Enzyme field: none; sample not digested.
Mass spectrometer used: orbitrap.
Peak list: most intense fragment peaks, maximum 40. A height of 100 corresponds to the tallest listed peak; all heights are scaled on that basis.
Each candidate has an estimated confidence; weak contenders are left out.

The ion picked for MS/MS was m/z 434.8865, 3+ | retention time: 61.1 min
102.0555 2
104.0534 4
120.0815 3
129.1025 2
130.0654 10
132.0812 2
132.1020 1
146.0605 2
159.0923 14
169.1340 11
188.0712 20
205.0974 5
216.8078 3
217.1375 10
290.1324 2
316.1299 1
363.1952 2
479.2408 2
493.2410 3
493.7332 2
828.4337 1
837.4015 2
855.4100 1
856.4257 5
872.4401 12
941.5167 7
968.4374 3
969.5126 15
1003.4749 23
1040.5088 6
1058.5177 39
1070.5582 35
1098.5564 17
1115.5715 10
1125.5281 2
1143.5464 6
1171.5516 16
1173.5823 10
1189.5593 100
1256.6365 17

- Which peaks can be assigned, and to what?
    102.0555 Imm-E
  104.0534 Imm-M
  159.0923 Imm-W
  205.0974 y1
  217.1375 a2
  316.1299 y2-H2O
  855.4100 y6-NH3
  872.4401 y6
  941.5167 a7
  969.5126 b7
  1040.5088 y7-H2O
  1058.5177 y7
  1070.5582 a8
  1098.5564 b8
  1171.5516 y8-H2O
  1189.5593 y8

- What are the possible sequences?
  * IMWRRPEEW - 99%